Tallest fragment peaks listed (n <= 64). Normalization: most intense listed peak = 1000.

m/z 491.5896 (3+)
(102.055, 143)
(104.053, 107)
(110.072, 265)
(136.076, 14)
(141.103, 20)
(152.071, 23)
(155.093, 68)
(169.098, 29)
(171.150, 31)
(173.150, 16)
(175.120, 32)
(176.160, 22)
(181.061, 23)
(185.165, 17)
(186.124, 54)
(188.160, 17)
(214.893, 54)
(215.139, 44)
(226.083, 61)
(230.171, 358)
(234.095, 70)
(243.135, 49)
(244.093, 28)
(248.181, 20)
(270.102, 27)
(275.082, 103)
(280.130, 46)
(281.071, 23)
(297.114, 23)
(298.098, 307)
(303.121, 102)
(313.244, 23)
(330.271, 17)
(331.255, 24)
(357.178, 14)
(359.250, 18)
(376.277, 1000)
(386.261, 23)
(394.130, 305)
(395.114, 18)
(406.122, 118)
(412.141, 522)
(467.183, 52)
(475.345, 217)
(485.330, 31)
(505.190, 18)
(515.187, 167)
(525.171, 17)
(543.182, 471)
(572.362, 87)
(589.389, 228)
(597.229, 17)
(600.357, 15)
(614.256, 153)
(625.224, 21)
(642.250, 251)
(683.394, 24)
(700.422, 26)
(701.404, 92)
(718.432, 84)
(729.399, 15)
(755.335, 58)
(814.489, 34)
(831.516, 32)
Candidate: HC[+57.0215]NMVLENVK[+229.1629]
Chance of being right: 99%
Mods: carbamidomethylation on C2 and a TMT 6/10/11-plex tag on K10
Theoretical neutral mass: 1471.7478 Da
Error: -0.6 ppm
Intensity explained: 85%
Source protein: Small nuclear ribonucleoprotein Sm D2 (SNRPD2, P62316)
Protein positions: 62-71
Organism: Homo sapiens
Observed mass: 1471.747 Da
Matched peaks: 102.06 E immonium | 104.05 M immonium | 110.07 H immonium | 215.14 internal-LE-CO | 226.08 internal-EN-H2O | 230.17 intact tag | 243.14 internal-LE | 244.09 internal-EN | 270.10 a2+ | 275.08 internal-C[+57.0215]N | 298.10 b2+ | 357.18 internal-LEN | 359.25 y1-NH3+ | 376.28 y1+ | 394.13 b3-H2O+ | 395.11 b3-NH3+ | 406.12 internal-C[+57.0215]NM | 412.14 b3+ | 475.35 y2+ | 505.19 internal-C[+57.0215]NMV | 515.19 a4+ | 525.17 b4-H2O+ | 543.18 b4+ | 572.36 y3-NH3+ | 589.39 y3+ | 614.26 a5+ | 625.22 b5-NH3+ | 642.25 b5+ | 700.42 y4-H2O+ | 701.40 y4-NH3+ | 718.43 y4+ | 755.34 b6+ | 814.49 y5-NH3+ | 831.52 y5+

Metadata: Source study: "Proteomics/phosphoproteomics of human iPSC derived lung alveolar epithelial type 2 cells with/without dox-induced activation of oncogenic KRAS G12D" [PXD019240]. Sample species: Homo sapiens. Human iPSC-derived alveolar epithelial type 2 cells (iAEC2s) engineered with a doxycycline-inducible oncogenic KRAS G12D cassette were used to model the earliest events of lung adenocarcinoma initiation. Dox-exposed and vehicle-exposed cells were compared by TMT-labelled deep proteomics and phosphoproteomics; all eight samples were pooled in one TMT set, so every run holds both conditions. Experimental condition: strain: iPSC line with NKX2-1 GFP and SFTPC tdTomato reporters; material: iPSC-derived alveolar epithelial type 2 cells; genotype: doxycycline-inducible KRAS G12D in AAVS1; extract: whole proteome; tmt mix: doxycycline vs vehicle. Proteins were subjected to digestion with trypsin. MS/MS acquired on Q Exactive HF-X. The software merged each recognised isotope cluster into one peak at charge 1.